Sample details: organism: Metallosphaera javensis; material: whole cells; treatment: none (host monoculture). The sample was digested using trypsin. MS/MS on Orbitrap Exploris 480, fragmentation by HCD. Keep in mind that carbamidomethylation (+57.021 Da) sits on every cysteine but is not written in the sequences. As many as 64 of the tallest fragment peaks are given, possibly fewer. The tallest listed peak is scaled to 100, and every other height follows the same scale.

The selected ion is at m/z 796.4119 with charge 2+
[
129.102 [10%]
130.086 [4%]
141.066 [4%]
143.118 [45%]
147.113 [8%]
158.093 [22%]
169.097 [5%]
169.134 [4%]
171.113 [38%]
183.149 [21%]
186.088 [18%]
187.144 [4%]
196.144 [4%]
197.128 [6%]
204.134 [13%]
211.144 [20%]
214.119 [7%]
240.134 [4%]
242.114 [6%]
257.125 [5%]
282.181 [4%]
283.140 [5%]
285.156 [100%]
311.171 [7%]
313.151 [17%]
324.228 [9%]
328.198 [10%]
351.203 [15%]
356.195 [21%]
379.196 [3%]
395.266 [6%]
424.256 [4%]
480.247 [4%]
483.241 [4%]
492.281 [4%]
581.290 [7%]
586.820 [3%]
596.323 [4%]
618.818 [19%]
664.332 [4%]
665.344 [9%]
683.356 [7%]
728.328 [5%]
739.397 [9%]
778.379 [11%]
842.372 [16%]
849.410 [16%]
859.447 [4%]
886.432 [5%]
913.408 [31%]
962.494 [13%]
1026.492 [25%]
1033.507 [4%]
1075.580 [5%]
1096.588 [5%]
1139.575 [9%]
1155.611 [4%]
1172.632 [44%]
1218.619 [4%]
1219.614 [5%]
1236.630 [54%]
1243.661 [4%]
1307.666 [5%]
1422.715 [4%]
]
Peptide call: AVNAPLLANM(ox)TEFGK (99%)
Modifications: oxidation on M10; Elemental formula: C70H114N18O22S; Calculated monoisotopic mass: 1590.8076 Da; Mass error: +1.0 ppm; Backbone bonds with an ion: 13 of 14
Assignments:
y1-H2O: 129.102
y1-NH3: 130.086
a2: 143.118
y1: 147.113
int(NA-CO): 158.093
int(AP): 169.097
b2: 171.113
int(PL-CO): 183.149
int(NA): 186.088
y2: 204.134
int(PL): 211.144
int(VN): 214.119
int(APL): 282.181
int(NAP): 283.140
b3: 285.156
int(PLL): 324.228
a4: 328.198
y3: 351.203
b4: 356.195
int(APLL): 395.266
y4: 480.247
y5: 581.290
y11-CH4SO++: 586.820
y11++: 618.818
y6-CH4SO: 664.332
y6: 728.328
y7: 842.372
y8-CH4SO: 849.410
y8: 913.408
y9-CH4SO: 962.494
y9: 1026.492
y10-CH4SO: 1075.580
y10: 1139.575
y11-CH4SO: 1172.632
y11-H2O: 1218.619
y11-H2O isotope: 1219.614
y11: 1236.630
y12-CH4SO: 1243.661
y12: 1307.666